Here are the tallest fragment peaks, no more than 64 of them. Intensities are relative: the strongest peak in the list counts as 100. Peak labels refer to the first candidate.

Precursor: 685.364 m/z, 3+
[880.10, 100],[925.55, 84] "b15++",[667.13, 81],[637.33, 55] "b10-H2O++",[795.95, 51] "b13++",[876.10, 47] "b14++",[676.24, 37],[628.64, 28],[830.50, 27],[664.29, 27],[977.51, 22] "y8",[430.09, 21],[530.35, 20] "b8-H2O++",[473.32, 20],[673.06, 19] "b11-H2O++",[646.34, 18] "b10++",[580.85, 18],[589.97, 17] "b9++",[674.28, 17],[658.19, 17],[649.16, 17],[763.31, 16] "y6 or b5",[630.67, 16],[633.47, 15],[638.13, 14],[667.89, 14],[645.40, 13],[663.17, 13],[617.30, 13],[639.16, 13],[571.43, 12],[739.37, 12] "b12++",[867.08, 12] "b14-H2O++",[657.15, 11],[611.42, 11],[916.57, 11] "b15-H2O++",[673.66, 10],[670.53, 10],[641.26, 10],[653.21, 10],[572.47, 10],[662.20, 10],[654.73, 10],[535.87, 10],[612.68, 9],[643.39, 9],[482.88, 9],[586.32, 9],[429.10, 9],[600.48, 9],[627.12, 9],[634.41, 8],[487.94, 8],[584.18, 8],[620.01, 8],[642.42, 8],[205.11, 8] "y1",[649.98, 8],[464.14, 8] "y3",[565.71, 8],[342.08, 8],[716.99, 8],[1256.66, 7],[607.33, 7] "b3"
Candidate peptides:
- (+229.16)-TYLVGNSLTLADLC(+57.02)VW: 85%
Modified residues: a TMT 6/10/11-plex tag on the N-terminus and carbamidomethylation on C14
Formula: C91[13C]4H149N20[15N]O27S
Share of listed intensity explained: 34%
Observed mass: 2053.070 Da
Order taken from the database: T1-L3, V4-L8, A11-D12

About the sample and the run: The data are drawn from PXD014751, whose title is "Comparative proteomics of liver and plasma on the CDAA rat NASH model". The sample analysed here came from Rattus norvegicus. Proteolytic enzyme: trypsin. How were the spectra acquired? On Orbitrap Fusion Lumos, using CID. MS2 resolution: low (0.5 m/z tolerance).